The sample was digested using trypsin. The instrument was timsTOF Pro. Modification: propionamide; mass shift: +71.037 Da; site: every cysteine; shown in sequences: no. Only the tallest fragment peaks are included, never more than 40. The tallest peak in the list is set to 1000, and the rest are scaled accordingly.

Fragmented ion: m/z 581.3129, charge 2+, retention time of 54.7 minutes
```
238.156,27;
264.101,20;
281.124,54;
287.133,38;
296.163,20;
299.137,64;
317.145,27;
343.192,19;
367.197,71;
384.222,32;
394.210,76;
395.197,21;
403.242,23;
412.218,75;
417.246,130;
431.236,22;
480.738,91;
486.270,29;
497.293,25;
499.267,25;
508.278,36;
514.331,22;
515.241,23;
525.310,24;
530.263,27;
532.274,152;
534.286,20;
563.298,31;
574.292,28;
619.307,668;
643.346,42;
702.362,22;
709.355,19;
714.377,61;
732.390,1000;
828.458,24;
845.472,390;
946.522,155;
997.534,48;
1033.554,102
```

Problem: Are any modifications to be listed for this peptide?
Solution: No reportable modification.

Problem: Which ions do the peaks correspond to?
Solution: [(417.246, "y3+ +IER"), (532.274, "y4+ +D"), (619.307, "y5+ +S"), (732.390, "y6+ +L"), (845.472, "y7+ +L"), (946.522, "y8+ +T"), (1033.554, "y9+ +S"), (317.145, "b4+"), (287.133, "y2-NH3+"), (714.377, "y6-H2O+"), (508.278, "y9-H2O++"), (299.137, "b4-H2O+"), (412.218, "b5-H2O+")]

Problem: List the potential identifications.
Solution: GASTLLSDIER
Reliability: almost certain, 99%